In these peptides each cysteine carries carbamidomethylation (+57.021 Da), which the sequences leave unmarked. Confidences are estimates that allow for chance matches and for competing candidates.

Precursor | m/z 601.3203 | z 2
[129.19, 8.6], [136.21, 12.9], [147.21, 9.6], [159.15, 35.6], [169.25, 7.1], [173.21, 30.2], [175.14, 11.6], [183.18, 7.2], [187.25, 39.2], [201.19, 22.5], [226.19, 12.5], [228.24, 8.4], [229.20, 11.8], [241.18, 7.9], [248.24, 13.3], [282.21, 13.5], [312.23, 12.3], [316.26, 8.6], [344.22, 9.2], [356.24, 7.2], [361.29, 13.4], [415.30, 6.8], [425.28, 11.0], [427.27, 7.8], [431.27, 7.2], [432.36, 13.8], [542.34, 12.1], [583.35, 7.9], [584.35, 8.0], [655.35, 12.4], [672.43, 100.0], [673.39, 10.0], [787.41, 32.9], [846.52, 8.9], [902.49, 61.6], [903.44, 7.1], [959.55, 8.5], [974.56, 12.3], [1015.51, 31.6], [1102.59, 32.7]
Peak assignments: 147.21 y1 +K, 248.24 y2 +T, 361.29 y3 +L, 432.36 y4 +A, 672.43 y6 +PE[+14.0157], 787.41 y7 +D, 902.49 y8 +D, 1015.51 y9 +L, 1102.59 y10 +S, 187.25 b2 +VS, 129.19 y1-H2O, 344.22 y3-NH3, 655.35 y6-NH3, 169.25 b2-H2O, 282.21 b3-H2O, 159.15 a2, 673.39 y6 M+1, 903.44 y8 M+1
Peptide: VSLDDPE[+14.0157]ALTK
Probability: 90%
Formula: C52H88N12O20; Monoisotopic mass: 1200.6238 Da; Mass error: +1.9 ppm; Matched intensity: 65%; Bond coverage: 9 of 10; Residues the ladder does not order: P6-E7

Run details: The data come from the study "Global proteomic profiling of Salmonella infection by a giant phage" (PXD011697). The sample analysed here came from Salmonella phage SPN3US. Experimental condition: material: cells; medium: M9CA medium with glucose. Digestion of the proteins employed trypsin. Acquisition instrument: Orbitrap Fusion Lumos. Fragment m/z values are accurate only to about 0.5.